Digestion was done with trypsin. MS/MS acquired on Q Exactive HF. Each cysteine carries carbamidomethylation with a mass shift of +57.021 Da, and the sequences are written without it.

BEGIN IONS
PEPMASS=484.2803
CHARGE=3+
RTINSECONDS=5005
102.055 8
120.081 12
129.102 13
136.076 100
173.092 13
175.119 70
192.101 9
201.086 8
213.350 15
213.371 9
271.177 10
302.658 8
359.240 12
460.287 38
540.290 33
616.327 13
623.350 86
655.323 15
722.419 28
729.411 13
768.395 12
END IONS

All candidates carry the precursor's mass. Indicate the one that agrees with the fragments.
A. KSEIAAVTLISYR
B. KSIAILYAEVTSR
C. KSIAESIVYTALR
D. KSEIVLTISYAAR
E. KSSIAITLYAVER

C, peptide KSIAESIVYTALR. Ion types: b and y; matched: 2 for A, 1 for B, 7 for C, 2 for D and 1 for E.

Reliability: 99%
Fragment matches:
Y immonium: 136.076
y_5: 623.350
y_1: 175.119
y_4: 460.287
y_6: 722.419
internal-TA: 173.092
b_6: 616.327
b_7: 729.411
y_3: 359.240
y_2-NH3: 271.177
internal-AE: 201.086
E immonium: 102.055